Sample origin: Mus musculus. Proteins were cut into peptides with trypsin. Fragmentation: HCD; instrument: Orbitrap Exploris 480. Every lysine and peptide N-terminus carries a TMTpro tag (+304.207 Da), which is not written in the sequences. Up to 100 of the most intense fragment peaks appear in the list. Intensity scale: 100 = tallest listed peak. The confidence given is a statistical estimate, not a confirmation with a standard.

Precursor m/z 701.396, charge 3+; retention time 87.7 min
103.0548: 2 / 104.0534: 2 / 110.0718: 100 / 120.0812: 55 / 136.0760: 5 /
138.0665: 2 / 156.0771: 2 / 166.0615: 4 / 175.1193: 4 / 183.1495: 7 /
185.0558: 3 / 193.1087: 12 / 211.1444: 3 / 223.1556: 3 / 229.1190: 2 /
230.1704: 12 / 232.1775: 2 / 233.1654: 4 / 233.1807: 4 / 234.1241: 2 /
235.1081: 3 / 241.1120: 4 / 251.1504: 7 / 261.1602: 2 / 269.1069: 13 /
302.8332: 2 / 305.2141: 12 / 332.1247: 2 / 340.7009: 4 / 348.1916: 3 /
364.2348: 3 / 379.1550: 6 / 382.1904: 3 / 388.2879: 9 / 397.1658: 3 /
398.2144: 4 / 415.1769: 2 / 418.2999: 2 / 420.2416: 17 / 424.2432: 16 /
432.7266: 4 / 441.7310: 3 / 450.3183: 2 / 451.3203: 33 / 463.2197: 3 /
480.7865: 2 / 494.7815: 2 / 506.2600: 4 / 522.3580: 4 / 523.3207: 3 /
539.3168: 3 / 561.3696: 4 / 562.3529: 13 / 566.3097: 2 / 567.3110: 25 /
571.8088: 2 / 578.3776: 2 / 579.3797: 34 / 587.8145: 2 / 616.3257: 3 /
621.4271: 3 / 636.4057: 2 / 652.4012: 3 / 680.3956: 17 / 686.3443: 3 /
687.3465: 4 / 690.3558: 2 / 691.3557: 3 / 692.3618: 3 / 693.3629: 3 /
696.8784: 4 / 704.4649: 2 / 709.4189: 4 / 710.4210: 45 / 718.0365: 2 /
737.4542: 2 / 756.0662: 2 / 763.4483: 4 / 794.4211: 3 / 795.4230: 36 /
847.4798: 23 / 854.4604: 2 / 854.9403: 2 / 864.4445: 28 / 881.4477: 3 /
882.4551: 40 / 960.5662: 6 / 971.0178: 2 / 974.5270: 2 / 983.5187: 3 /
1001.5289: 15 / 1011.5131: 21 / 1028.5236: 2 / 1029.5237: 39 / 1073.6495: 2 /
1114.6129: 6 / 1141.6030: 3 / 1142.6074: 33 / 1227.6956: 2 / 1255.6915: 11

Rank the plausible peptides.
DFIDSFLIHMQK [very strong]

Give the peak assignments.
* 104.0534 = Imm-M
* 110.0718 = Imm-H
* 120.0812 = Imm-F
* 223.1556 = internal IH-CO
* 229.1190 = internal ID
* 233.1654 = internal FI-CO
* 235.1081 = internal SF
* 241.1120 = internal HM-CO
* 251.1504 = internal IH
* 261.1602 = internal FI
* 269.1069 = internal HM
* 305.2141 = intact tag
* 348.1916 = internal SFL
* 364.2348 = internal LIH
* 382.1904 = internal IHM
* 397.1658 = internal HMQ
* 420.2416 = b1+
* 424.2432 = y4++
* 451.3203 = y1+
* 463.2197 = internal FIDS
* 480.7865 = y5++
* 539.3168 = a2+
* 561.3696 = y2-H2O+
* 562.3529 = y2-NH3+
* 567.3110 = b2+
* 579.3797 = y2+
* 652.4012 = a3+
* 680.3956 = b3+
* 696.8784 = b9++
* 710.4210 = y3+
* 795.4230 = b4+
* 847.4798 = y4+
* 854.4604 = a5+
* 864.4445 = b5-H2O+
* 882.4551 = b5+
* 960.5662 = y5+
* 1001.5289 = a6+
* 1011.5131 = b6-H2O+
* 1029.5237 = b6+
* 1073.6495 = y6+
* 1114.6129 = a7+
* 1142.6074 = b7+
* 1227.6956 = a8+
* 1255.6915 = b8+